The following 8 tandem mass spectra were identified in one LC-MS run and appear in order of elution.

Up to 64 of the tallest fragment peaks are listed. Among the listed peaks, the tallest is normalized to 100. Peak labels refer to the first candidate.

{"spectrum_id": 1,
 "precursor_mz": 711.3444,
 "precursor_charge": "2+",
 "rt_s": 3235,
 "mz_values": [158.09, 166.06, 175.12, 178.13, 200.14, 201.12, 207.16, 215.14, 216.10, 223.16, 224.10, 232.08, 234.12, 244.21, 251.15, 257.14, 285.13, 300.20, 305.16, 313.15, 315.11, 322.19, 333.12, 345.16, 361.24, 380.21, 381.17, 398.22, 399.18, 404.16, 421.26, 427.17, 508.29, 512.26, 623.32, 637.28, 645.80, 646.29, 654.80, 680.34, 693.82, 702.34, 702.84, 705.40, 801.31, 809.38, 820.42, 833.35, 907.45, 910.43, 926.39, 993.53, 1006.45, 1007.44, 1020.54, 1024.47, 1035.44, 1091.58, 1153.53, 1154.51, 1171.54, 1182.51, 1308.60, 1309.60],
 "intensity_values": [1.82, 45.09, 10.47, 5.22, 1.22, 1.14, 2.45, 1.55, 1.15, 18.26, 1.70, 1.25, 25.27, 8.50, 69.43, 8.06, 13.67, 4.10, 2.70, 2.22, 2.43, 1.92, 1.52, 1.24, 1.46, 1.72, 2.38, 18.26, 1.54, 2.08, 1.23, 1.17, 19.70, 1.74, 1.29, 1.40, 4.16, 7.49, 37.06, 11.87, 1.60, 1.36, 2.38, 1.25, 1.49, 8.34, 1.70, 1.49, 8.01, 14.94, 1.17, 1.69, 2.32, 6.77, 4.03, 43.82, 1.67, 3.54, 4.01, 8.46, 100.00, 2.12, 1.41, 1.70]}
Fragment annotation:
- y1 +R, 175.12
- y2 +F, 322.19
- y3 +V, 421.26
- y4 +S, 508.29
- y5 +D, 623.32
- y6 +G, 680.34
- y7 +E, 809.38
- y8 +T, 910.43
- y9 +N, 1024.47
- y10 +F, 1171.54
- y11 +H, 1308.60
- y11(2+), 654.80
- b2 +IH, 251.15
- b3 +F, 398.22
- b4 +N, 512.26
- y1-NH3, 158.09
- y2-NH3, 305.16
- y9-H2O, 1006.45
- y9-NH3, 1007.44
- y10-H2O, 1153.53
- y10-NH3, 1154.51
- y11-H2O(2+), 645.80
- y11-NH3(2+), 646.29
- b3-H2O, 380.21
- a2, 223.16
- precursor-H2O(2+), 702.34
- precursor-NH3(2+), 702.84
- internal-NT, 216.10
- internal-HF-CO, 257.14
- internal-HF, 285.13
- internal-HFN, 399.18
- y11 M+1, 1309.60
Plausible peptides: {"IHFNTEGDSVFR": 0.99}

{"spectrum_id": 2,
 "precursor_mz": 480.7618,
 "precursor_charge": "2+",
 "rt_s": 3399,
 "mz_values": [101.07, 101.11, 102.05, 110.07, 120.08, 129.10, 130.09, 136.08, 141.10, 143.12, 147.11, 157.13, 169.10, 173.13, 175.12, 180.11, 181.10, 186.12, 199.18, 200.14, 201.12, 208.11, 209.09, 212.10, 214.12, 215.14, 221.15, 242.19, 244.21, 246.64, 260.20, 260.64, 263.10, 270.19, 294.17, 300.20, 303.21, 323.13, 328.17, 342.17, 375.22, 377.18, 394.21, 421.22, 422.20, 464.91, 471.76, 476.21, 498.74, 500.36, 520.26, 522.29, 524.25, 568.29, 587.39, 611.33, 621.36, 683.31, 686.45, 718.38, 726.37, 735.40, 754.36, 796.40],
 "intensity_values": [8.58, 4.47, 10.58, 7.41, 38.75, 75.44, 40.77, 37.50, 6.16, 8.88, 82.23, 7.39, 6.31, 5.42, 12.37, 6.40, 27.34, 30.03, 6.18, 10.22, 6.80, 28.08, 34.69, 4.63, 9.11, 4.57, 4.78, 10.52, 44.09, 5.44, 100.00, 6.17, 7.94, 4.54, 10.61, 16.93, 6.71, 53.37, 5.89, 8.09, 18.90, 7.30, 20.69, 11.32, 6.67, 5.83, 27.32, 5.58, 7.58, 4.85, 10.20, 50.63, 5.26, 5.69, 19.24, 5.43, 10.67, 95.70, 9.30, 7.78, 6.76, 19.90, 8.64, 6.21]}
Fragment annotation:
- y1 +K, 147.11
- y2 +L, 260.20
- y3 +D, 375.22
- y4 +F, 522.29
- y5 +V, 621.36
- y6 +N, 735.40
- y1-H2O, 129.10
- y1-NH3, 130.09
- y2-H2O, 242.19
- y6-NH3, 718.38
- b2-H2O, 208.11
- b2-NH3, 209.09
- b3-NH3, 323.13
- b4-H2O, 421.22
- b4-NH3, 422.20
- b5-H2O, 568.29
- b6-H2O, 683.31
- b7-H2O, 796.40
- a1, 101.07
- precursor-H2O(2+), 471.76
- internal-NV-CO, 186.12
- internal-PN, 212.10
- internal-NV, 214.12
- internal-FD, 263.10
- internal-NVFD, 476.21
- imm(K), 101.11
- imm(F), 120.08
Plausible peptides: {"QPNVFDLK": 0.99}

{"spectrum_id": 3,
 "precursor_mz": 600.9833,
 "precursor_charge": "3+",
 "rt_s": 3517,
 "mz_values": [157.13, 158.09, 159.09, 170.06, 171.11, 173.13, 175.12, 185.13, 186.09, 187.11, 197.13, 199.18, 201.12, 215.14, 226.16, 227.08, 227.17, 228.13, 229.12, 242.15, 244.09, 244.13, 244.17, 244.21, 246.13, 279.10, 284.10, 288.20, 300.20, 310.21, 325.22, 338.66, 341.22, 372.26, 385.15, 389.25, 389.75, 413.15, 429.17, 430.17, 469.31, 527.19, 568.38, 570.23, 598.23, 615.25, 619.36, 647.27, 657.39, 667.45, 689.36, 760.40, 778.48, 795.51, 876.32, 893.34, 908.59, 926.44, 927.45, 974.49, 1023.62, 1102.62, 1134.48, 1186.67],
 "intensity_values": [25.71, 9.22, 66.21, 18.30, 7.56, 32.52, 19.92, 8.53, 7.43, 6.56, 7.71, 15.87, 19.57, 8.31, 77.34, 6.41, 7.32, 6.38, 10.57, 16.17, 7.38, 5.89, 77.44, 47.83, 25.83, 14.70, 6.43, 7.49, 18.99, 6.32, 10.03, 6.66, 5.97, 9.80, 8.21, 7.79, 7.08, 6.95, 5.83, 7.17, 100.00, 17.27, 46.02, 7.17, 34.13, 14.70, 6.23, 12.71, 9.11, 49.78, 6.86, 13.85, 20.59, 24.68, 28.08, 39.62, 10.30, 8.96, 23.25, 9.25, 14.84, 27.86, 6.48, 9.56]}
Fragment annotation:
- y2 +PK, 244.17
- y3 +K, 372.26
- y4 +P, 469.31
- y5 +V, 568.38
- y6 +V, 667.45
- y7 +Q, 795.51
- y8 +L, 908.59
- y9 +D, 1023.62
- y10 +Y, 1186.67
- b4, 430.17
- b6 +NA, 615.25
- b8 +YD, 893.34
- b10 +LQ, 1134.48
- y2-H2O, 226.16
- y7-NH3, 778.48
- y7-NH3(2+), 389.75
- b5-NH3, 527.19
- b6-NH3, 598.23
- b8-NH3, 876.32
- internal-NA-CO, 158.09
- internal-NA, 186.09
- internal-VP, 197.13
- internal-DL-CO, 201.12
- internal-QV, 228.13
- internal-DL, 229.12
- internal-LQ, 242.15
- internal-EN, 244.09
- internal-YD, 279.10
- internal-VPK, 325.22
- internal-LQV, 341.22
- imm(W), 159.09
Plausible peptides: {"WGGENAYDLQVVPKPK": 0.99}

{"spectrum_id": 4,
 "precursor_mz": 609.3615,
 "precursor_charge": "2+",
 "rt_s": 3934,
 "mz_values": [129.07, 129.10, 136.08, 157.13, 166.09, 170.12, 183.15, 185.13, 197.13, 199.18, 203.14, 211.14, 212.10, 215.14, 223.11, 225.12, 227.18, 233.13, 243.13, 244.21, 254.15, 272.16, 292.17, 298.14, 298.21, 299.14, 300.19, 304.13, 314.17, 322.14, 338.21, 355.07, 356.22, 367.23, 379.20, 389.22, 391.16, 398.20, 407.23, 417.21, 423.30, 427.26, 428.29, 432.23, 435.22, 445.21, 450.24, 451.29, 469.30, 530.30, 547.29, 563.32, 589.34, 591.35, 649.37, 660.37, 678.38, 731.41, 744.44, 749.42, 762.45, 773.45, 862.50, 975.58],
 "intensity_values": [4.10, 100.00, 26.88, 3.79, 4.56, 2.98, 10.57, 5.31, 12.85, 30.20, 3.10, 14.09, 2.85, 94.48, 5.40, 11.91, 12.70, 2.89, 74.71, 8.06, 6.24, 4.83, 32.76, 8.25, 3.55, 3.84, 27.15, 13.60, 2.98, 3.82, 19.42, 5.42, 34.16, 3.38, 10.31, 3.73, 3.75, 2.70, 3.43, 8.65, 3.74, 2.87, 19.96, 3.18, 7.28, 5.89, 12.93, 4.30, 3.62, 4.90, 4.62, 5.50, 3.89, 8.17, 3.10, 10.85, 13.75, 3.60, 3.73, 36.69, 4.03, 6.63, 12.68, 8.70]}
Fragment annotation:
- y2 +IA, 203.14
- y3 +P, 300.19
- y4 +K, 428.29
- y5 +Y, 591.35
- y6 +S, 678.38
- y7 +A, 749.42
- y8 +I, 862.50
- y9 +L, 975.58
- b2 +EI, 243.13
- b3 +L, 356.22
- b4 +I, 469.30
- y2-H2O, 185.13
- y6-H2O, 660.37
- y7-H2O, 731.41
- b2-H2O, 225.12
- b3-H2O, 338.21
- b4-H2O, 451.29
- a2, 215.14
- internal-PI-CO, 183.15
- internal-IL-CO, 199.18
- internal-PI, 211.14
- internal-IL, 227.18
- internal-IAS-H2O, 254.15
- internal-IAS, 272.16
- internal-YK, 292.17
- internal-LIA, 298.21
- internal-ASY-H2O, 304.13
- internal-ASY, 322.14
- internal-SYK, 379.20
- internal-YKP, 389.22
- internal-IASY, 435.22
- internal-ASYK, 450.24
- imm(Y), 136.08
Plausible peptides: {"EILIASYKPIA": 0.99}

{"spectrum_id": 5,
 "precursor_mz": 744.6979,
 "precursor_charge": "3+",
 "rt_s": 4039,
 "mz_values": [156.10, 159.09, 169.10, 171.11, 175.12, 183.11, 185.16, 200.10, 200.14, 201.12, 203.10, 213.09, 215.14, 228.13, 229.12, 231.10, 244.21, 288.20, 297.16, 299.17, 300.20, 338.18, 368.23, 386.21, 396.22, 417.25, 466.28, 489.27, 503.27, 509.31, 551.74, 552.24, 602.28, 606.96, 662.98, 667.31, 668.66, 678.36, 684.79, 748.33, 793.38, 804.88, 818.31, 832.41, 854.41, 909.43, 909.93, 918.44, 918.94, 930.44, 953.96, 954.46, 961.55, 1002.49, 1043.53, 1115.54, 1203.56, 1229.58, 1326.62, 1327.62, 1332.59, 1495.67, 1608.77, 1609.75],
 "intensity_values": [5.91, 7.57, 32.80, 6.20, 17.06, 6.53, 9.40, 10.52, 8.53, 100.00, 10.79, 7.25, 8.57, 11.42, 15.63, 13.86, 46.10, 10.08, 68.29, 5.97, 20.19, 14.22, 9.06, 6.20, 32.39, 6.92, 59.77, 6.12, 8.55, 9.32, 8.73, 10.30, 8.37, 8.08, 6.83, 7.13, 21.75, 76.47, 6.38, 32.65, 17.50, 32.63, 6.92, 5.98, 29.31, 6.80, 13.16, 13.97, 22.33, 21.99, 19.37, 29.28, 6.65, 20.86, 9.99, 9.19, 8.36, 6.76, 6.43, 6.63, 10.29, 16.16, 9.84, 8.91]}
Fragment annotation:
- y3 +YRK, 466.28
- y5 +PD, 678.36
- y6 +D, 793.38
- y7 +H, 930.44
- y8 +I, 1043.53
- y9 +C(cam), 1203.56
- y9(2+), 602.28
- y10 +E, 1332.59
- y11 +Y, 1495.67
- y11(2+), 748.33
- y12(2+) +I, 804.88
- y13(2+) +V, 854.41
- y14(2+) +Q, 918.44
- y15(2+) +A, 953.96
- y16(2+) +P, 1002.49
- y16(3+), 668.66
- b2 +DI, 229.12
- y14-H2O(2+), 909.43
- y14-NH3(2+), 909.93
- a2, 201.12
- internal-PA, 169.10
- internal-AQ, 200.10
- internal-QV-CO, 200.14
- internal-DP, 213.09
- internal-QV, 228.13
- internal-PAQ, 297.16
- internal-AQV, 299.17
- internal-PAQV, 396.22
- internal-PAQVI, 509.31
- y14(2+) M+1, 918.94
- y15(2+) M+1, 954.46
Plausible peptides: {"DIPAQVIYEC(cam)IHDPDYRK": 0.99}

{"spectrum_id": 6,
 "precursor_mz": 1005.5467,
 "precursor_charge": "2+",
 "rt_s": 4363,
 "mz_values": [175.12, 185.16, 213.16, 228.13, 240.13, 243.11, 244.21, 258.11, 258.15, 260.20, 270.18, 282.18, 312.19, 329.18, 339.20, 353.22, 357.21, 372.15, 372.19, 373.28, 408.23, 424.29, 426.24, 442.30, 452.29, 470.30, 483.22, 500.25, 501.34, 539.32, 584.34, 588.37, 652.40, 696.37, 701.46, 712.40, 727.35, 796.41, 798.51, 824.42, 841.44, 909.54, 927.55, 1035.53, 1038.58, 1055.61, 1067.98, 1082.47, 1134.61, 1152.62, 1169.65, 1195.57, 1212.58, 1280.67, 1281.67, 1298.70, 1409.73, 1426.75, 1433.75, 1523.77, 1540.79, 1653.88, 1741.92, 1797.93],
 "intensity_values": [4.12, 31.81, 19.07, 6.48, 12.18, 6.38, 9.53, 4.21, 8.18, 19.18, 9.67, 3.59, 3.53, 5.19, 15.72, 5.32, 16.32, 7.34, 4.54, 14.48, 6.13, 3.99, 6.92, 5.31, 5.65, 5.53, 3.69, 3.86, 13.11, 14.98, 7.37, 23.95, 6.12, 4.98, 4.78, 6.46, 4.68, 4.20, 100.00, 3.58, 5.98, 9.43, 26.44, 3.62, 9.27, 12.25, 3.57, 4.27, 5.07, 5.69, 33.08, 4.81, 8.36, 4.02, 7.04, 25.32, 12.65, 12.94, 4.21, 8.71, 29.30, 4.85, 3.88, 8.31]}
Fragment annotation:
- y2 +LK, 260.20
- y3 +L, 373.28
- y4 +Q, 501.34
- y5 +S, 588.37
- y6 +L, 701.46
- y7 +P, 798.51
- y8 +E, 927.55
- y9 +Q, 1055.61
- y10 +N, 1169.65
- y11 +E, 1298.70
- y12 +Q, 1426.75
- y13 +N, 1540.79
- y14 +L, 1653.88
- y16 +GS, 1797.93
- b2 +VI, 213.16
- b3 +G, 270.18
- b4 +S, 357.21
- b5 +L, 470.30
- b6 +N, 584.34
- b7 +Q, 712.40
- b8 +E, 841.44
- b11 +NQE, 1212.58
- y8-H2O, 909.54
- y9-NH3, 1038.58
- y10-NH3, 1152.62
- y11-H2O, 1280.67
- y11-NH3, 1281.67
- y12-NH3, 1409.73
- y13-NH3, 1523.77
- b4-H2O, 339.20
- b5-H2O, 452.29
- b8-NH3, 824.42
- b11-NH3, 1195.57
- a2, 185.16
- a5, 442.30
- internal-LN, 228.13
- internal-IGS-H2O, 240.13
- internal-NQ, 243.11
- internal-QE, 258.11
- internal-IGS, 258.15
- internal-LSQ, 329.18
- internal-NQE, 372.15
- internal-GSLN, 372.19
- internal-PLSQ, 426.24
- internal-PLSQL, 539.32
- internal-PLSQLL, 652.40
Plausible peptides: {"VIGSLNQENQEPLSQLLK": 0.99}

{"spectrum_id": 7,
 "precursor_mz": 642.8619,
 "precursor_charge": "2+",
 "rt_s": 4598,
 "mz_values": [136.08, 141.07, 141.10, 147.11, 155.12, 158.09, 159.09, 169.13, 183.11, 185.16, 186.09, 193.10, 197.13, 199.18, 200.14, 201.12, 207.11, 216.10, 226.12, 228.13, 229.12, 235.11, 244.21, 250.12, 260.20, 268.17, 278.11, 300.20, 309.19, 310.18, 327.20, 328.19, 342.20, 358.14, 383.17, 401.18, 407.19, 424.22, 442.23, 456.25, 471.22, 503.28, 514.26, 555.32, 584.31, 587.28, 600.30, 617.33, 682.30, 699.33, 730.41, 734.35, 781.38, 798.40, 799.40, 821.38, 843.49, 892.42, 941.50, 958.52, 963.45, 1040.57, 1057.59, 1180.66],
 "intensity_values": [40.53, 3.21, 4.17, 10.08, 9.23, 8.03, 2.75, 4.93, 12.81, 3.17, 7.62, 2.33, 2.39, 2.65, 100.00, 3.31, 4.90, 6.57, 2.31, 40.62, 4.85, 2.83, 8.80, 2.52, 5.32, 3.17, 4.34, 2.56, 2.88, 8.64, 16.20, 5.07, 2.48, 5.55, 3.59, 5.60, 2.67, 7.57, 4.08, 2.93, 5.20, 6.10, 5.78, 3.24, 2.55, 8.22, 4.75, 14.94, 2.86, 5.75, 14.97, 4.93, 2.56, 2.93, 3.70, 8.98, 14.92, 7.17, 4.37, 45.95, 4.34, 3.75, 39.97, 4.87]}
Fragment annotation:
- y1 +K, 147.11
- y2 +I, 260.20
- y4 +NE, 503.28
- y5 +N, 617.33
- y6 +L, 730.41
- y7 +L, 843.49
- y8 +D, 958.52
- y9 +V, 1057.59
- b2 +NL, 228.13
- b3 +V, 327.20
- b4 +D, 442.23
- b5 +L, 555.32
- y5-NH3, 600.30
- y8-NH3, 941.50
- y9-NH3, 1040.57
- b3-H2O, 309.19
- b3-NH3, 310.18
- b4-H2O, 424.22
- a2, 200.14
- internal-DL-CO, 201.12
- internal-DL, 229.12
- internal-LVD, 328.19
- internal-DLL, 342.20
- internal-NNE, 358.14
- internal-DLLN, 456.25
- internal-LNNE, 471.22
Plausible peptides: {"NLVDLLNNEIK": 0.99}

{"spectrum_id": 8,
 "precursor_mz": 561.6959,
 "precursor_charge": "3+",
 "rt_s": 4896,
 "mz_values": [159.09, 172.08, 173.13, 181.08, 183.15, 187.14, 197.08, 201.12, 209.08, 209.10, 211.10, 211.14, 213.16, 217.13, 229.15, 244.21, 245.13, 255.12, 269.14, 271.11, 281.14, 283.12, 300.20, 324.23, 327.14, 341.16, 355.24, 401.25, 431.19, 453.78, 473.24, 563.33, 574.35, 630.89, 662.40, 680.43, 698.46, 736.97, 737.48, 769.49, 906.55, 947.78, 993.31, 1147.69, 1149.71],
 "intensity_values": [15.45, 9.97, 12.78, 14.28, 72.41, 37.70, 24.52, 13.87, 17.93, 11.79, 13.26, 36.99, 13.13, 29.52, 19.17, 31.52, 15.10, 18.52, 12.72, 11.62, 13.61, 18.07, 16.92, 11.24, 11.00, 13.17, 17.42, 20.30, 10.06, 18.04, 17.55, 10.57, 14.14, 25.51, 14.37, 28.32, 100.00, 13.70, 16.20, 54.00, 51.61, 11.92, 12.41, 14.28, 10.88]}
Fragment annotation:
- y6, 698.46
- y7 +A, 769.49
- y8 +H, 906.55
- y8(2+), 453.78
- y11 +AAV, 1147.69
- y11(2+), 574.35
- y12(2+) +L, 630.89
- y13(2+) +V, 680.43
- y14(2+) +I, 736.97
- b2 +LP, 211.14
- b3 +I, 324.23
- a2, 183.15
- internal-LS-CO, 173.13
- internal-LS, 201.12
- internal-HA, 209.10
- internal-IV, 213.16
- internal-VLAA, 355.24
- y14(2+) M+1, 737.48
Plausible peptides: {"LPIVLAAVHAPILSIR": 0.90}

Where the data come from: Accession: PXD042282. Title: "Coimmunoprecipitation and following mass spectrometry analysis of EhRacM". organism=Entamoeba histolytica HM-1:IMSS. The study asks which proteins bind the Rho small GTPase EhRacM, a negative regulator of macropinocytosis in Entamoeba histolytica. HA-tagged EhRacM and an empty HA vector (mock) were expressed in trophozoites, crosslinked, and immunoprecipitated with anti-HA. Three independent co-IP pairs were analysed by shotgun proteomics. Sample details: strain: HM-1:IMSS; material: trophozoites; genotype: HA-EhRacM overexpression; treatment: DSP crosslinking; medium: BIS medium; extract: anti-HA co-immunoprecipitation eluate. Proteolysis: trypsin. Acquisition was done on Orbitrap Fusion Lumos.